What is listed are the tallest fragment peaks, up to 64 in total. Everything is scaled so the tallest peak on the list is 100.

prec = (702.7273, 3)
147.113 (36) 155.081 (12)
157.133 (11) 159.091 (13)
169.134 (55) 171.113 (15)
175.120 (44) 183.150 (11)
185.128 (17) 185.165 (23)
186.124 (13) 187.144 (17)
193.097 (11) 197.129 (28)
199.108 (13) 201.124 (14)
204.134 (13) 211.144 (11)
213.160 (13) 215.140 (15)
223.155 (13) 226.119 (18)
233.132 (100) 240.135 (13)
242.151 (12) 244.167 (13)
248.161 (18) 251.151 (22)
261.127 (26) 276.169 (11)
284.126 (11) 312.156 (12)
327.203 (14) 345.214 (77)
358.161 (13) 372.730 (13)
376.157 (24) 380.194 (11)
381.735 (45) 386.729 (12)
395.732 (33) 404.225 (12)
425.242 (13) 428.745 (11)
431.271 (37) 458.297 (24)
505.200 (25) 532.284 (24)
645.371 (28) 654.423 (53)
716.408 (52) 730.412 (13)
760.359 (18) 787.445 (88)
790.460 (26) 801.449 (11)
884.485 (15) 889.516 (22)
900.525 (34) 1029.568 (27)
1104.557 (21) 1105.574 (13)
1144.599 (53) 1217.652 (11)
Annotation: 345.214 is y3, 654.423 is y6, 147.113 is y1, 395.732 is b8(2+), 790.460 is b8, 458.297 is y4, 251.151 is b2, 889.516 is b9, 1104.557 is y10, 248.161 is y2, 327.203 is y3-18, 425.242 is internal DPVL, 223.155 is a2, 386.729 is b8-18(2+), 312.156 is internal DPV, 1217.652 is y11
Best match: HLKGPTGVVIGYDDPVLPTK (confidence 0.99)
Mods: none; Chemical formula: C97H156N24O28; Calculated mass: 2105.1521 Da; Matched intensity: 27%; Bonds covered: 9 of 19; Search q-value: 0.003; Protein match: Multifunctional fusion protein (rplJL, A0A0K2G9H7); Residues: 73-92; Observed mass: 2105.160 Da; Cleavage: one end was not made by the enzyme; Order not fixed by the main ion series: H1-L2, K3-V8, G11-D14, P15-V16

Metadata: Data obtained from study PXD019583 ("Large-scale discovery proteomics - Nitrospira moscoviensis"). Source organism: Nitrospira moscoviensis. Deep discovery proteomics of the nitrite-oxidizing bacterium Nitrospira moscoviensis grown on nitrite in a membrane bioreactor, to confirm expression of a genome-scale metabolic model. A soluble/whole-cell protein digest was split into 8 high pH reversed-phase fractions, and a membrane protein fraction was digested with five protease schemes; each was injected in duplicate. Sample details: strain: M-1; genome: NZ_CP011801.1; material: cells; medium: NOB mineral salts medium with nitrite; setting: membrane bioreactor, steady state; extract: membrane protein fraction (DDM solubilised). The digest was prepared with trypsin. Spectrometer: Q Exactive.